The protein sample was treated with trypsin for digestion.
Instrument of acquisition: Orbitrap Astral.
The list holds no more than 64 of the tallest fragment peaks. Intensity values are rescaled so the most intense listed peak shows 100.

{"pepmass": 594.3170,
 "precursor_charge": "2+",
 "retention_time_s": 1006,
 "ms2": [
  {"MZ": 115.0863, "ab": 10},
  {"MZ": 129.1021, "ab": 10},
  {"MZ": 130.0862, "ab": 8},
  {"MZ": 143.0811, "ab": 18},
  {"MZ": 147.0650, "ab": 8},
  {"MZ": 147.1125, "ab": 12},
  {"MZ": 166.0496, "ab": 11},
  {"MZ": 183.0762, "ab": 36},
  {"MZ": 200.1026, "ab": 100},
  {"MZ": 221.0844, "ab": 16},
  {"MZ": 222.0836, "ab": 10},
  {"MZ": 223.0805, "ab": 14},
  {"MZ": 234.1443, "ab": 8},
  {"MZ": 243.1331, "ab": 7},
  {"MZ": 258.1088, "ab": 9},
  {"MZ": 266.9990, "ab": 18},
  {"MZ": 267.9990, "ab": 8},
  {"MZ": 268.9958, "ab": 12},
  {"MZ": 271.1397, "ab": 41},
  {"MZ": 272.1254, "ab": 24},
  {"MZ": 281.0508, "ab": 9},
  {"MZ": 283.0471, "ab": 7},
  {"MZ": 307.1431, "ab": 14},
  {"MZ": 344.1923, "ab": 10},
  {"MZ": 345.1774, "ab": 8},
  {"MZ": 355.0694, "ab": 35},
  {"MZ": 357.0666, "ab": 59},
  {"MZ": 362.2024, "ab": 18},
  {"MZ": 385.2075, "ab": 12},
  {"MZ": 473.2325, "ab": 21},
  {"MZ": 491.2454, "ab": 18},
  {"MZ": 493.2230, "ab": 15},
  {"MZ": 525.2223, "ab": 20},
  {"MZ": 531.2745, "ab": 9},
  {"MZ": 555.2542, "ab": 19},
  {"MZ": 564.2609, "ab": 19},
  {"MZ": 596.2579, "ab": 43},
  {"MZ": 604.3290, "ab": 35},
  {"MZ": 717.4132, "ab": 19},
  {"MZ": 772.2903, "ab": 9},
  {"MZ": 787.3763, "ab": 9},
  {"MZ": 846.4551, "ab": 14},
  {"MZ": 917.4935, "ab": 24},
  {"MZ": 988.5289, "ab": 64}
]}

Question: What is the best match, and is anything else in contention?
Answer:
#1 AQAAEIIEQSK - very high, 99%

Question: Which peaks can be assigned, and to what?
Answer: 200.1026 (b2); 988.5289 (y9); 271.1397 (b3); 183.0762 (b2-NH3); 604.3290 (y5); 272.1254 (int(AAE)); 917.4935 (y8); 473.2325 (y4-H2O); 717.4132 (y6); 362.2024 (y3); 491.2454 (y4); 143.0811 (int(AA)); 846.4551 (y7); 147.1125 (y1); 385.2075 (int(AAEI)); 129.1021 (y1-H2O); 115.0863 (int(AA-CO)); 344.1923 (y3-H2O); 258.1088 (int(EQ)); 345.1774 (y3-NH3); 234.1443 (y2); 130.0862 (y1-NH3); 243.1331 (int(EI))

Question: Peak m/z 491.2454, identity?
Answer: The ion at m/z 491.2454 is y4, corresponding to the last 4 residues (EQSK), charge 1+.

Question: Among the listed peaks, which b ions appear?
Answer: b2 and b3.

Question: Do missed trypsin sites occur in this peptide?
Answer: None present.